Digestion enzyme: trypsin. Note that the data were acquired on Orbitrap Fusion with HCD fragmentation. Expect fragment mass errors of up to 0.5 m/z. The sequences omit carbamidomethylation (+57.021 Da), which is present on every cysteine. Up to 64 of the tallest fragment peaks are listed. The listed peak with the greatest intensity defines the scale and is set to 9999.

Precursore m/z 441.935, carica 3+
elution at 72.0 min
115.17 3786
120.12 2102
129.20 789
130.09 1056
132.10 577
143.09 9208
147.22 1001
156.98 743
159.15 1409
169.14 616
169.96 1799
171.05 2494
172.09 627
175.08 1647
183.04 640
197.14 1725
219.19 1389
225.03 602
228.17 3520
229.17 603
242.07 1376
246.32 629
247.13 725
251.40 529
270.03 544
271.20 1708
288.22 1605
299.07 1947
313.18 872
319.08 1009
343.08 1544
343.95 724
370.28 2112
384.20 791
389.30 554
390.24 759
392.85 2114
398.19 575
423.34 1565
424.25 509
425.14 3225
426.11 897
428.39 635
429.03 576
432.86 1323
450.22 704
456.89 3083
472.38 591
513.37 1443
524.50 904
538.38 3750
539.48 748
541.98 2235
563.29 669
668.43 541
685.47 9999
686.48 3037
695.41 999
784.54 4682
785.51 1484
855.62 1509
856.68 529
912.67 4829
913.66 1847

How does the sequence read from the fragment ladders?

For precursor m/z 441.935 and charge 3+: neutral mass 1322.783 Da.

Take water plus a proton (19.018) as the start and read the y series from the C-terminus:
y1 175.08: +156.06 = R
y2 288.22: +113.14 = L/I
y3 425.14: +136.92 = H
y4 538.38: +113.24 = L/I
y5 685.47: +147.09 = F
y6 784.54: +99.07 = V
y7 855.62: +71.08 = A
y8 912.67: +57.05 = G
Intact peptide (MH+) less the final y ion: 411.12 = a gap, left open

b series, read from the N-terminus, starting from a proton (1.007):
b2 143.09: +142.08 = maybe A + A
b3 242.07: +98.98 = V
b4 299.07: +57.00 = G

From b 299.07, y 912.67 and the neutral mass: 113.06 = L/I

These steps get as far as <142.08>VGLGAVFLHLR, leaving the gaps open. Mass does not tell L from I, so L stands for either.

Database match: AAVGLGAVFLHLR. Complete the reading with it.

142.08 = AA (calculated 142.074)
The whole peptide comes to 1322.782 Da, against 1322.783 measured.

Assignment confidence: near certain, 99%
Interpreted peaks: 175.08 = y1 +R, 288.22 = y2 +L, 425.14 = y3 +H, 538.38 = y4 +L, 685.47 = y5 +F, 784.54 = y6 +V, 392.85 = y6²⁺, 855.62 = y7 +A, 428.39 = y7²⁺, 912.67 = y8 +G, 456.89 = y8²⁺, 513.37 = y9²⁺ +L, 541.98 = y10²⁺ +G, 143.09 = b2 +AA, 242.07 = b3 +V, 299.07 = b4 +G, 450.22 = b10²⁺, 668.43 = y5-NH3, 115.17 = a2, 120.12 = imm. F, 426.11 = y3 M+1, 539.48 = y4 M+1, 686.48 = y5 M+1, 785.51 = y6 M+1, 856.68 = y7 M+1, 913.66 = y8 M+1